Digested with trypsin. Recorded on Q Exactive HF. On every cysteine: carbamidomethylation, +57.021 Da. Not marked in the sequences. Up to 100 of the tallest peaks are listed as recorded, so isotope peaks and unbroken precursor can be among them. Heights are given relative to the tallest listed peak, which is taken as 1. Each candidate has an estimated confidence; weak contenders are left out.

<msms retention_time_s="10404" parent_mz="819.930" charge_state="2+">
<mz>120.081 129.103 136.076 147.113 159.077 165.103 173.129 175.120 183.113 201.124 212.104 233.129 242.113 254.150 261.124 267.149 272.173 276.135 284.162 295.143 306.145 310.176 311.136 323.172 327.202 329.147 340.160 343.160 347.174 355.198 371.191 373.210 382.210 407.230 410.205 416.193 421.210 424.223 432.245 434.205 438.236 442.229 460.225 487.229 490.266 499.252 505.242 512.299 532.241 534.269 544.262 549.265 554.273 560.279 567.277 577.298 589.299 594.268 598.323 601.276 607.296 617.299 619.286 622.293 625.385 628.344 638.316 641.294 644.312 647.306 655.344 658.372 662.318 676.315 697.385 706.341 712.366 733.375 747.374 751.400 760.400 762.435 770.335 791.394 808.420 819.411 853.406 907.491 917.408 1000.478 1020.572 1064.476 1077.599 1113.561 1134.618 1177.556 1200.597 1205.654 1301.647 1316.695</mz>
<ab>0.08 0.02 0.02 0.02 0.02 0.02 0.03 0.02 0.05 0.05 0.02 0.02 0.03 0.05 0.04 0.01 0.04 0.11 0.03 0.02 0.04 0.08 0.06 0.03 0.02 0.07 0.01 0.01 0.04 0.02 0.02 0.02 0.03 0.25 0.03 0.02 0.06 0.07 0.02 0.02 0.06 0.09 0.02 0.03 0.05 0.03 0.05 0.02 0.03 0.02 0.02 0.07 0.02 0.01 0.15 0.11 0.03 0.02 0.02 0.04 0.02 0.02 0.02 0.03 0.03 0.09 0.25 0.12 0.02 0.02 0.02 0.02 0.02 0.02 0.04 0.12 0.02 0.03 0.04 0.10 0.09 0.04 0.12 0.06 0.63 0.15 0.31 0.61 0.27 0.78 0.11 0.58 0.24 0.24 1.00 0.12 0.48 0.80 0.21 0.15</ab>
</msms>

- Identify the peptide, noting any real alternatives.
  SAFQAGGIVGLAEQYK
Estimated probability: 0.99
Close rivals: none found

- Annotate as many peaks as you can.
  y11 (1134.618); y12 (1205.654); y7 (808.420); y8 (907.491); y5 (638.316); y10 (1077.599); y13-NH3 (1316.695); y4 (567.277); int(FQ) (276.135); y9 (1020.572); y6 (751.400); int(LAEQ) (442.229); F immonium (120.081); y2 (310.176); y4-H2O (549.265); int(AEQ) (329.147); y3-NH3 (421.210); y3 (438.236); y7-NH3 (791.394); int(AEQ-H2O) (311.136); b5 (505.242); int(AFQ) (347.174); b7-H2O (601.276); b3 (306.145); b5-H2O (487.229); b4 (434.205); int(GLAE) (371.191); b2 (159.077); Y immonium (136.076); y1 (147.113); b7 (619.286); y1-H2O (129.103); int(GGIV) (327.202); b4-H2O (416.193)
Apparently also in the isolation window: ISATSIFFESM(+15.99)PYK (2+), giving b2 (201.124); b4 (373.210); y3 (407.230); y5 (641.294); y6 (770.335); y7 (917.408); y8 (1064.476); y9 (1177.556)